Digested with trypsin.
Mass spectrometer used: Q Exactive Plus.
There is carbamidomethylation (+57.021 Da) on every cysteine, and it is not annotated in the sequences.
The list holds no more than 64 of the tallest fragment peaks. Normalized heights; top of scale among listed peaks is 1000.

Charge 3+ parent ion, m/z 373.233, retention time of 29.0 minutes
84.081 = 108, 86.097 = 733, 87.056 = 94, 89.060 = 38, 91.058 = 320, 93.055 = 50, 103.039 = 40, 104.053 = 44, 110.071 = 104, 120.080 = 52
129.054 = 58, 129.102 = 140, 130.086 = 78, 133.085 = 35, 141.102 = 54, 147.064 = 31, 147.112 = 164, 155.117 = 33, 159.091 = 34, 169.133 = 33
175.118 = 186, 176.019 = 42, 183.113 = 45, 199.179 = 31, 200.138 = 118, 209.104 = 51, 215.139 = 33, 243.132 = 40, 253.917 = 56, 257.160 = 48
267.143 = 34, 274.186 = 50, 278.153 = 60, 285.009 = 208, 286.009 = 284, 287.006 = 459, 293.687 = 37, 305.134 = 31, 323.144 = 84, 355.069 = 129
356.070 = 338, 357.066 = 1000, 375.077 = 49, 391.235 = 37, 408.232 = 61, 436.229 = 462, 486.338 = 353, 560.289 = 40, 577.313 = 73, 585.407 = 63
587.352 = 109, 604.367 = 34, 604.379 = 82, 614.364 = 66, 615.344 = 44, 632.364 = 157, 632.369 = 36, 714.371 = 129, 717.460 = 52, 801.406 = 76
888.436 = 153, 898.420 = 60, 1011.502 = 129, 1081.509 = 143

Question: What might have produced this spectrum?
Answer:
  HANLPVLVVR (confidence 0.99)

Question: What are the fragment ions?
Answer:
* 175.118 = y1
* 274.186 = y2
* 486.338 = y4
* 585.407 = y5
* 209.104 = b2
* 323.144 = b3
* 436.229 = b4
* 267.143 = b5(2+)
* 257.160 = y2-NH3
* 305.134 = b3-H2O
* 408.232 = a4
* 86.097 = L/I immonium
* 87.056 = N immonium
* 110.071 = H immonium
Probably co-isolated: NLSSHWLMK/3 at m/z 372.53, with y1 147.112, y2 278.153, y3 391.235, y4 577.313, y5 714.371, y6 801.406, y7 888.436